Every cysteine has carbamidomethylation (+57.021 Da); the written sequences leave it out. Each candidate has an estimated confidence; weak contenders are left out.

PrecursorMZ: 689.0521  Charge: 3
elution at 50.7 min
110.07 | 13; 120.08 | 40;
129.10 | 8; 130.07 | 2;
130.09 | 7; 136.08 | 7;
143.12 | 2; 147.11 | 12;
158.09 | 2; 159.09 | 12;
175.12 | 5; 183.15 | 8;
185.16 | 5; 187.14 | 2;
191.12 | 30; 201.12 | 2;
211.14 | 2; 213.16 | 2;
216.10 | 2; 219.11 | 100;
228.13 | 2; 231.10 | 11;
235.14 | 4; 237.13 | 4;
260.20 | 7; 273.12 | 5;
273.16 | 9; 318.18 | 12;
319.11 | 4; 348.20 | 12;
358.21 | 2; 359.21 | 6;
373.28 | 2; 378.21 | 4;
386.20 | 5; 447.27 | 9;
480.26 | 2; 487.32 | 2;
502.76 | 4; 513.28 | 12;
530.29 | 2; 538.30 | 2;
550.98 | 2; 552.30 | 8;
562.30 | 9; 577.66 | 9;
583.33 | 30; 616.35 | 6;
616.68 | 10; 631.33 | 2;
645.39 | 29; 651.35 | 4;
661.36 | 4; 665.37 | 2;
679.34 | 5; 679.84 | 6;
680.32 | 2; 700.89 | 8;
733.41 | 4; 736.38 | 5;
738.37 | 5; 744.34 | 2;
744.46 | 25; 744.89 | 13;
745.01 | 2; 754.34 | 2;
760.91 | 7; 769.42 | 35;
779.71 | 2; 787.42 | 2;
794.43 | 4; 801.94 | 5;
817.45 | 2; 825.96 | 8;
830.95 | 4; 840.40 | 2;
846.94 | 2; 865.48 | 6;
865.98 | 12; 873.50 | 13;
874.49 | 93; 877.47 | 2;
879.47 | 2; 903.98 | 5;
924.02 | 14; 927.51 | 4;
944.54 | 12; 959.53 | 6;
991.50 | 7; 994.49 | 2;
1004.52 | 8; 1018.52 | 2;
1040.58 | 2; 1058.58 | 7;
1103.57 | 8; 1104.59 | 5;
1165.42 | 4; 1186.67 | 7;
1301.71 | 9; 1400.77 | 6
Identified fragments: 110.07 = Imm-H | 120.08 = Imm-F | 129.10 = y1-H2O | 130.09 = y1-NH3 | 147.11 = y1 | 183.15 = int PL-CO | 187.14 = y3++ | 191.12 = a2 | 211.14 = int PL | 216.10 = int TN | 219.11 = b2 | 228.13 = int NL | 237.13 = int HV | 260.20 = y2 | 273.12 = int GTN | 318.18 = b3 | 348.20 = int PLH | 373.28 = y3 | 386.20 = int GTNL | 447.27 = int VPLH | 480.26 = int HVDK | 487.32 = y4 | 552.30 = b10-H2O++ | 562.30 = int PLHVD | 583.33 = y16+++ | 616.35 = y17+++ | 616.68 = y17+++ isotope | 645.39 = y6 | 651.35 = y12++ | 661.36 = b12++ | 665.37 = b6 | 700.89 = y13++ | 744.46 = y7 | 760.91 = y14-NH3++ | 769.42 = y14++ | 817.45 = y15-NH3++ | 825.96 = y15++ | 846.94 = b16++ | 865.48 = y16-H2O++ | 865.98 = y16-NH3++ | 873.50 = y8 | 874.49 = y16++ | 879.47 = b8 | 924.02 = y17++ | 927.51 = y9-NH3 | 944.54 = y9 | 959.53 = y18++ | 1040.58 = y10-H2O | 1058.58 = y10 | 1104.59 = b10-NH3 | 1186.67 = y11 | 1301.71 = y12 | 1400.77 = y13
Top candidate: FAVPLHVDKNAEVGTNLIK
Confidence: 99%
Modified residues: none | Matched intensity: 76% | Precursor neutral mass: 2064.134 Da

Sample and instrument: The analysed material came from Homo sapiens. The protease used was trypsin. Spectra were acquired by HCD fragmentation.